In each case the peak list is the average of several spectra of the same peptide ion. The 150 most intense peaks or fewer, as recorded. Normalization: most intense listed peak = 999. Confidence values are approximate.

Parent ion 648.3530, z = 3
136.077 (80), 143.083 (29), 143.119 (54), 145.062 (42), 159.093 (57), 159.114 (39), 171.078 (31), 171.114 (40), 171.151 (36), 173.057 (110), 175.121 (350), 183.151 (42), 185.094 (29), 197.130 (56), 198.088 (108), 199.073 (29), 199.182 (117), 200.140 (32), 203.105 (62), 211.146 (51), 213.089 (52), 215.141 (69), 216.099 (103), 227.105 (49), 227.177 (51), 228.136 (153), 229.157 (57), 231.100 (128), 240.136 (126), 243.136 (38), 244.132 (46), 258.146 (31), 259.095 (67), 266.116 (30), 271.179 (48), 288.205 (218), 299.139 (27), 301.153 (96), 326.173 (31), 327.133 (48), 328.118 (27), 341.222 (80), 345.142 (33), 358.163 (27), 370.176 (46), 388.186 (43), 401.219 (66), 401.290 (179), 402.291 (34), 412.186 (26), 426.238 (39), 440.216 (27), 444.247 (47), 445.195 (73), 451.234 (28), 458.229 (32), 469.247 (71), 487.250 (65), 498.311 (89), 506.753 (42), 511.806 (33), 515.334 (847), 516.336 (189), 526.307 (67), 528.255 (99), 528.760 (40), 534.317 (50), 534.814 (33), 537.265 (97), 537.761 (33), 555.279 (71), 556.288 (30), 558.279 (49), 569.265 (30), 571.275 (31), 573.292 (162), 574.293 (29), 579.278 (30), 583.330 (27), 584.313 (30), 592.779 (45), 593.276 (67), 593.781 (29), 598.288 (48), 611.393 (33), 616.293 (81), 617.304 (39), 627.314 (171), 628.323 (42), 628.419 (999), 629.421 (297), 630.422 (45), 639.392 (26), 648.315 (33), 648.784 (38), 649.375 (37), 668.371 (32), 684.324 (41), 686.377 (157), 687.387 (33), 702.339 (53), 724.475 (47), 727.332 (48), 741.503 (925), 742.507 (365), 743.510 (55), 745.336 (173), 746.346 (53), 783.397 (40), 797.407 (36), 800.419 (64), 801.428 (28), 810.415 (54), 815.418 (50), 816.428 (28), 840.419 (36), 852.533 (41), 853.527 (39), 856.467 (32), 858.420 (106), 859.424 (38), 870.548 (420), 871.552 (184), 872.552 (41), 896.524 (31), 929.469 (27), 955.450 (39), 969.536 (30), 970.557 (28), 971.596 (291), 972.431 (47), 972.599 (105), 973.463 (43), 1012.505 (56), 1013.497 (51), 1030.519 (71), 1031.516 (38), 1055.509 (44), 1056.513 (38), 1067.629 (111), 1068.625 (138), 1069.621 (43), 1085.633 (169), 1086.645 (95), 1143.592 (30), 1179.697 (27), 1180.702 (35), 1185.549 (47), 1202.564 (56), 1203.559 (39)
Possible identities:
1. [Carbamyl]-EKSVEELNTELLNLLR 0.95
Modifications: carbamylation on the N-terminus
Monoisotopic mass: 1942.0371 Da
Fragment annotation: y5 628.419, y6 741.503, y4 515.334, y7 870.548, y6 iso1 742.507, y1 175.121, y5 iso1 629.421, y8 971.596, y2 288.205, y4 iso1 516.336, y7 iso1 871.552, y3 401.290, b6 745.336, y9 1085.633, internal LN 228.136, y9-H2O iso1 1068.625, internal TE 231.100, internal LL-CO 199.182, y9-H2O 1067.629, b1 173.057, internal NT-H2O 198.088, b7 858.420, y8 iso1 972.599, internal NT 216.099, b9-H2O 2+ 528.255, b9 2+ 537.265, b2 301.153, y9 iso1 1086.645, y4-NH3 498.311, b5 616.293, internal LLN 341.222, internal SVEE 445.195, b4-H2O 469.247, internal EL-CO 215.141, b10-NH3 2+ 593.276, internal EE 259.095, b4 487.250, internal TE-CO 203.105, b10 1202.564, y6 iso2 743.510, b6 iso1 746.346, internal TE-H2O 213.089, internal LL 227.177, y9-H2O 2+ 534.317, internal NTE-H2O 327.133, y2-NH3 271.179, b6-H2O 727.332, b5-H2O 598.288, internal KSVE 444.247, y6-NH3 724.475, b4 2+ 244.132, b3-H2O 370.176, y5 iso2 630.422, b10-H2O 2+ 592.779, b9-H2O 1055.509, y9-H2O iso2 1069.621, b3 388.186, a1 145.062, y7 iso2 872.552, y7-H2O 852.533, b9-H2O 2+ iso1 528.760, y7-H2O iso1 853.527, b8-NH3 955.450, b10 iso1 1203.559, b5 iso1 617.304, internal EL 243.136, b9-H2O iso1 1056.513, b7 iso1 859.424, b7-H2O 840.419, y3 iso1 402.291, y5-NH3 611.393, internal NTE 345.142, y9-H2O 2+ iso1 534.814, b9 2+ iso1 537.761, internal ELNT 458.229, internal LN-CO 200.140, b10-NH3 2+ iso1 593.781, internal VEE 358.163

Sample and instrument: Sample species: Escherichia coli. Which fragmentation method? HCD.